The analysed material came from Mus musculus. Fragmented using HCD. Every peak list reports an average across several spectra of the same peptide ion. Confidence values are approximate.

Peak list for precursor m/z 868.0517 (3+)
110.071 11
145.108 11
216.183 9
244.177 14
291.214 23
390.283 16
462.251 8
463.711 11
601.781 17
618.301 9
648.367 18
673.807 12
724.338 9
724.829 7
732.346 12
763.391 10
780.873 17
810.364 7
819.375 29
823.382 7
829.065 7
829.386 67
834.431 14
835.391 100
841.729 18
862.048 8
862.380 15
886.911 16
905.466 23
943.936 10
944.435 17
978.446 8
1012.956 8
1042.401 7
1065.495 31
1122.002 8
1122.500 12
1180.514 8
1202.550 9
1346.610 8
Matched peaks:
835.391	precursor-H3PO4³⁺
1065.495	y8
905.466	y7
291.214	y1
648.367	y4
780.873	y13²⁺
944.435	y16²⁺ iso1
601.781	y9²⁺
886.911	y15²⁺
390.283	y2
862.380	precursor-NH3³⁺
834.431	y6
244.177	b1
732.346	b6-H3PO4
673.807	y11²⁺
110.071	immonium H
145.108	intact tag
943.936	y16²⁺
763.391	y5
216.183	a1
618.301	b5-H3PO4
1202.550	y9
724.338	y12²⁺
462.251	b3
978.446	y17-H3PO4²⁺
862.048	precursor-H2O³⁺
1346.610	y11
724.829	y12²⁺ iso1
1042.401	b8
Putative peptide: (+144.10)-VMSSS(+79.97)NPDLTGSHC(+57.02)AADEEVK(+144.10), 70%; (+144.10)-VMSS(+79.97)SNPDLTGSHC(+57.02)AADEEVK(+144.10), 25%
The fragments leave the site open.
Protein's organism: Mus musculus